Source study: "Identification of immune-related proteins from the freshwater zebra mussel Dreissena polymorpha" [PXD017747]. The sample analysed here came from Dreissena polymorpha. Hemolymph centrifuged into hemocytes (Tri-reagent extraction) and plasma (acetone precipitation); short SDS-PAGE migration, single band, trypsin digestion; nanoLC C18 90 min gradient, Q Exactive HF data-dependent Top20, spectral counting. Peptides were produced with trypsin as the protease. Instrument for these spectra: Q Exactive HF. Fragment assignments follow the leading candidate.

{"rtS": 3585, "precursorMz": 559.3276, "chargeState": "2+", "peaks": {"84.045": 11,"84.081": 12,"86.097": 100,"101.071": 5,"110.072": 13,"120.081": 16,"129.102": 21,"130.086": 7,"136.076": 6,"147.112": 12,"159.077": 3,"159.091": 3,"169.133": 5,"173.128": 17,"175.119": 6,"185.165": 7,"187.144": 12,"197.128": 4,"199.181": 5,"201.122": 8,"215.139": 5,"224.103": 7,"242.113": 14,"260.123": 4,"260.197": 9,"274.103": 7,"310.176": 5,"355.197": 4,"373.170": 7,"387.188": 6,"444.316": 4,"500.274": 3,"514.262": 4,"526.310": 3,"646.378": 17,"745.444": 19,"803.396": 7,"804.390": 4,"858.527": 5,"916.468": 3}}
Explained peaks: {"y1 +K": 147.112, "y2 +L": 260.197, "y4 +AI": 444.316, "y6 +SD": 646.378, "y7 +V": 745.444, "y8 +L": 858.527, "b2 +AS": 159.077, "b3 +T": 260.123, "y1-18": 129.102, "y1-17": 130.086, "b3-18": 242.113, "b4-18": 355.197, "internal-TL-28": 187.144, "internal-TL-18": 197.128, "internal-TL": 215.139, "internal-SDA": 274.103, "internal-VSDA": 373.170, "internal-SDAI": 387.188, "imm K-17": 84.081, "imm L/I": 86.097}
Rank 1: ASTLVSDAILK (high)
Mods: none
Formula: C49H88N12O17
Calculated monoisotopic mass: 1116.6390 Da
Precursor mass error: +1.4 ppm
From protein: C1q domain-containing protein (DPMN_133726, A0A9D4FYG7)
Protein's organism: Dreissena polymorpha
Neutral mass: 1116.641 Da
Stretches of unproven order: A1-S2, S6-D7, A8-I9